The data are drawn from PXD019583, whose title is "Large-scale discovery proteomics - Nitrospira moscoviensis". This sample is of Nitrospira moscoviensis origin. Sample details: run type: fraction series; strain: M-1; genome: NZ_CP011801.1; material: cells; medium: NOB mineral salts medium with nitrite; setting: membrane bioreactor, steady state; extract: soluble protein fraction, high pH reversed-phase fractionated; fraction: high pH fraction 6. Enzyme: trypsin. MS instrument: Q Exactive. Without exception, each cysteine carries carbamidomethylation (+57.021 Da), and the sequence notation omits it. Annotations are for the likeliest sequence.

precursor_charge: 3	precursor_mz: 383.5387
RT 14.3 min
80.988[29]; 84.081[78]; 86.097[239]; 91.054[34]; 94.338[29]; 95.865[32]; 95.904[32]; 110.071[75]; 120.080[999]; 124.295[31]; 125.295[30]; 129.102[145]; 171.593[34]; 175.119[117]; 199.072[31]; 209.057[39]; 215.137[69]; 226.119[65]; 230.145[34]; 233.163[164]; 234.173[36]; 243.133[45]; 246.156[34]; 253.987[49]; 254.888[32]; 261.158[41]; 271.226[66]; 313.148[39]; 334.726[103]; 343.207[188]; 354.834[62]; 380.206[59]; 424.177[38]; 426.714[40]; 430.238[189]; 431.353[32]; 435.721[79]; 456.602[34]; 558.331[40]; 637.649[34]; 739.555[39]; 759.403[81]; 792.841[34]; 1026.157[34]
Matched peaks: 175.119 -> y1 +R, 246.156 -> y2 +A, 343.207 -> y3 +P, 430.238 -> y4 +S, 558.331 -> y5 +K, 759.403 -> y7 +SN, 380.206 -> y7^2+, 261.158 -> b2 +FL, 435.721 -> y8-H2O^2+, 233.163 -> a2, 215.137 -> int LE-CO, 243.133 -> int LE, 84.081 -> imm(K-NH3), 86.097 -> imm(L/I), 120.080 -> imm(F)
What it could be:
1. FLESNKSPAR (99%)
Modifications: none
Theoretical neutral mass: 1147.5986 Da
Explained intensity: 65%
Species: Nitrospira moscoviensis
Order not shown by the fragments: F1-L2, S4-N5